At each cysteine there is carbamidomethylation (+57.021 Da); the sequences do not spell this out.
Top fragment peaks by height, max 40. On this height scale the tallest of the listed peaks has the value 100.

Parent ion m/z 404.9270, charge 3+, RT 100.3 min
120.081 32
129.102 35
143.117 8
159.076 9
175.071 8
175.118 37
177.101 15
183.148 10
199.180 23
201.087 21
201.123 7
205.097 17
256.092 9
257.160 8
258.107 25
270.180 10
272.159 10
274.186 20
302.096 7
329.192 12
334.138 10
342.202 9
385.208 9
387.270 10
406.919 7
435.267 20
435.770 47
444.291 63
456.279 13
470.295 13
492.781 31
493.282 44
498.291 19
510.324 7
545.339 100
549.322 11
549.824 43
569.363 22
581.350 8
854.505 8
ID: VKIDLVTGIVR
Est. probability: 99%
Modifications: none; Theoretical neutral mass: 1211.7602 Da; Mass error: -0.8 ppm; Explained intensity: 40%; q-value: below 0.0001; Order taken from the database: V1-D4
Peak identities: 175.118: y(1), 257.160: y(2)-NH3, 270.180: GIV internal, 272.159: TGI internal, 274.186: y(2), 342.202: IDL internal, 387.270: y(3), 444.291: y(4), 456.279: b(4), 470.295: b(9)++, 545.339: y(5), 569.363: b(5), 854.505: y(8)-H2O

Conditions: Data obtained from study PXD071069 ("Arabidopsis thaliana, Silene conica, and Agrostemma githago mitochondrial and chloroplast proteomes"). Conditions of this sample: organism: Arabidopsis thaliana; strain: Col-0; material: purified chloroplasts from rosette leaves; time: about 9 weeks after sowing; medium: potting mix, short day (10 h light); extract: PreOmics iST lysis, S-trap tryptic digest. Protein digestion was performed with trypsin. MS/MS on Q Exactive HF, fragmentation by HCD.